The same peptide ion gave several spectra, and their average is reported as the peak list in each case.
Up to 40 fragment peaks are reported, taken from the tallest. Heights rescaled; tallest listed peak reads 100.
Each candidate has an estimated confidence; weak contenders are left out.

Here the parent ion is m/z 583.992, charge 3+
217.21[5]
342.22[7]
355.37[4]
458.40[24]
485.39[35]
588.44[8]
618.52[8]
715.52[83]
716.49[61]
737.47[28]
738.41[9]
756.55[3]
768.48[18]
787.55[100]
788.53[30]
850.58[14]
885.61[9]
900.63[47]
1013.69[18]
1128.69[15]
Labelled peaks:
mz,ion
458.40,y4
716.49,y6
787.55,y7
900.63,y8
1013.69,y9
1128.69,y10
485.39,b4
737.47,b6
850.58,b7
342.22,y3-NH3
355.37,b3-NH3
738.41,b6 13C
Best candidate: RSQLHDLLAEEVLAR (secure, 99%)
Elemental formula: C75H128N24O24 | Matched intensity: 69% | Bond coverage: 7 of 14 | Order taken from the database: R1-L4, V12-R15

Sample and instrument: In terms of species, the sample is from Zea mays. Fragmentation = HCD. Fragments were measured at unit resolution, so match them within 0.5 m/z.